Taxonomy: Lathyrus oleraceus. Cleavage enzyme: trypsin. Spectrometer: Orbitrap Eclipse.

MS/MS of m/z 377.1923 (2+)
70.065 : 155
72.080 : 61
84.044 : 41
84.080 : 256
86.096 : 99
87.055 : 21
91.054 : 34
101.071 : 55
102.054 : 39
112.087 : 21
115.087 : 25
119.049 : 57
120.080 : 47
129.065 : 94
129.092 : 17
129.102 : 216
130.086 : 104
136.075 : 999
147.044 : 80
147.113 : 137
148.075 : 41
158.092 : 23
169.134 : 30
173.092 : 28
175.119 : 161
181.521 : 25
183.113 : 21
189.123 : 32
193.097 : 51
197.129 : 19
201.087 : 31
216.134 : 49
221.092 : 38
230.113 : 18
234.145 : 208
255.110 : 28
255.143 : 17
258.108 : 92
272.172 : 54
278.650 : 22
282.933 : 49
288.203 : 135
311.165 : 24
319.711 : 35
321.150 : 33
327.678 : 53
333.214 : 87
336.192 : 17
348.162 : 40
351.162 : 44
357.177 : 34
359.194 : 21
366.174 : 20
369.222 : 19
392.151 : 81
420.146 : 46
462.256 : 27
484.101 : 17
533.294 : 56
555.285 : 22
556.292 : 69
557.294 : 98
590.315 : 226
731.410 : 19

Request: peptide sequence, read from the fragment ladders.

Neutral mass 752.370 Da (precursor m/z 377.1923, 2+).

y ions in order from the C-terminus, measured from water plus a proton (19.018):
y1 147.113: +128.095 = K
y2 234.145: +87.032 = S
y3 333.214: +99.069 = V
y4 462.256: +129.042 = E
y5 533.294: +71.038 = A
y6 590.315: +57.021 = G
Last y ion to MH+: 163.06 = Y

matched_peptide = YGAEVSK; calculated_mass = 752.370 Da.

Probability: 99%
Fragment annotation: [(136.08, "Y immonium"), (84.08, "K-NH3 immonium"), (590.32, "y6"), (129.10, "y1-H2O"), (234.15, "y2"), (147.11, "y1"), (130.09, "y1-NH3"), (129.07, "int GA"), (258.11, "int GAE"), (333.21, "y3"), (72.08, "V immonium"), (533.29, "y5"), (101.07, "int GA-CO"), (193.10, "a2"), (216.13, "y2-H2O"), (84.04, "E-H2O immonium"), (102.05, "E immonium"), (221.09, "b2"), (357.18, "int GAEV"), (201.09, "int AE"), (173.09, "int AE-CO"), (462.26, "y4")]